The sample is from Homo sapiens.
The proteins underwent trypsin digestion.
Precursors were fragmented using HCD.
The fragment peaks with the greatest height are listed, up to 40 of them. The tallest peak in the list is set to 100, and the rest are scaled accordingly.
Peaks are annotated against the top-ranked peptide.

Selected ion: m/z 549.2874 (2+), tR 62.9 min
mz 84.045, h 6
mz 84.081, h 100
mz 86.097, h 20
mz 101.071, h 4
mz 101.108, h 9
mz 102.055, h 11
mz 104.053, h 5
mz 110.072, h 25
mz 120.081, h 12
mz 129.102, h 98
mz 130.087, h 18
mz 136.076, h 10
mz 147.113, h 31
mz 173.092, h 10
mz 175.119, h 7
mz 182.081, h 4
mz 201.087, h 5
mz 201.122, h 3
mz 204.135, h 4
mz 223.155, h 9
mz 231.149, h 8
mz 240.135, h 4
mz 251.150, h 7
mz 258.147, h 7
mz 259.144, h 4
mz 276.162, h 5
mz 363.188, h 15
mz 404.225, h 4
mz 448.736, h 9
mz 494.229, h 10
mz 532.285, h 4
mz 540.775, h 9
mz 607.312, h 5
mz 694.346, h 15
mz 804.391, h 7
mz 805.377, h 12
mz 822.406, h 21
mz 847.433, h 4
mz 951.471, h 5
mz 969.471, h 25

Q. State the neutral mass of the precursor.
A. Subtract 1.00728 from the m/z and multiply the result by 2: 1096.560 Da.

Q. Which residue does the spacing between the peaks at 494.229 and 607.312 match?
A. The peaks are 113.083 apart, matching leucine or isoleucine (L/I) with residue mass 113.084.

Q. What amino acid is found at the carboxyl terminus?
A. Lysine [K].

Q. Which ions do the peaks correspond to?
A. 147.113 [y1 +K]; 363.188 [y3 +SE]; 494.229 [y4 +M]; 607.312 [y5 +L]; 694.346 [y6 +S]; 969.471 [y8 +FQ]; 404.225 [b3 +KFQ]; 822.406 [b7]; 951.471 [b8 +E]; 129.102 [y1-18]; 130.087 [y1-17]; 258.147 [y2-18]; 804.391 [y7-18]; 259.144 [b2-17]; 101.108 [a1]; 540.775 [parent-17^2+]; 201.122 [int(SL)]; 84.045 [imm. E-18]; 84.081 [imm. K-17]; 86.097 [imm. L/I]; 101.071 [imm. Q]; 102.055 [imm. E]; 104.053 [imm. M]; 120.081 [imm. F]

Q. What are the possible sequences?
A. KFQSLMSEK - 99%